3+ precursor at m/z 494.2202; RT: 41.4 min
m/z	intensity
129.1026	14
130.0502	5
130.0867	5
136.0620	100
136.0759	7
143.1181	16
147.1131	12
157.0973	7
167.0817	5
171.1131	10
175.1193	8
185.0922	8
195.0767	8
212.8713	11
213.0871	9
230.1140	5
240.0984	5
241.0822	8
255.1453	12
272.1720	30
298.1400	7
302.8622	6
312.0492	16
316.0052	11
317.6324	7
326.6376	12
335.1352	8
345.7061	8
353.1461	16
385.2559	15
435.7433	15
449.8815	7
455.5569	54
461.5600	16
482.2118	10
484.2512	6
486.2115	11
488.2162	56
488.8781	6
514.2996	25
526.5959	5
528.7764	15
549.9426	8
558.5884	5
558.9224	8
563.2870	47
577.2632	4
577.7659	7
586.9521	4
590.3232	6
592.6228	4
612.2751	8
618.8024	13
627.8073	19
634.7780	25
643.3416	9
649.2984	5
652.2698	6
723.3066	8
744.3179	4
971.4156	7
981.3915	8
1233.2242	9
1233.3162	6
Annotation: y1 175.1193; a2 230.1140; b2-18 240.0984; b2-17 241.0822; y2-17 255.1453; y2 272.1720; y3 385.2559; y7^2 435.7433; prec-98^3 461.5600; y8-18^2 484.2512; prec-18^3 488.2162; y4 514.2996; y9^2 528.7764; y10-98^2 563.2870; y10^2 612.2751; y11-98^2 627.8073; y5 643.3416
Call: QES(+79.97)ADRAEELPR
Certainty: 99%
Alternative assignments: none close
Mods: phosphorylation on S3
Molecular formula: C56H94N19O26P
Taxon: Homo sapiens
Observed mass: 1479.639 Da

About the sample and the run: The analysed material came from Homo sapiens. Conditions of this sample: material: brain tissue, entorhinal cortex; clinical group: Alzheimer's disease (Braak stage III-IV); extract: Fe(III)-IMAC phosphopeptide enrichment. The proteins had been digested by trypsin. Instrument = Q Exactive HF; fragmentation = HCD.